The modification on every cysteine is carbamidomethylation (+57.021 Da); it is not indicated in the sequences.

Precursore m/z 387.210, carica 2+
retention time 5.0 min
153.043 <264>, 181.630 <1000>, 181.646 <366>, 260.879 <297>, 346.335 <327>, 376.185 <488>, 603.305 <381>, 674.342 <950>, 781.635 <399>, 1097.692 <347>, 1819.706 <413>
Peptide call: VALNGGDK, probability 0.90
Modified residues: none
Molecular formula: C32H56N10O12
Monoisotopic mass: 772.4079 Da
Bonds covered: 3 of 7
Neutral mass: 772.405 Da
Identified fragments:
376.185: y4
603.305: y6
674.342: y7

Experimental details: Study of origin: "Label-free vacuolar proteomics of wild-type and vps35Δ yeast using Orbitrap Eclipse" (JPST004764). The sample derives from Saccharomyces cerevisiae. Experimental condition: strain: BY4741; material: isolated vacuoles; genotype: vps35 deletion; time: stationary phase. The proteins underwent trypsin digestion. Instrument: Orbitrap Eclipse (fragmentation by HCD).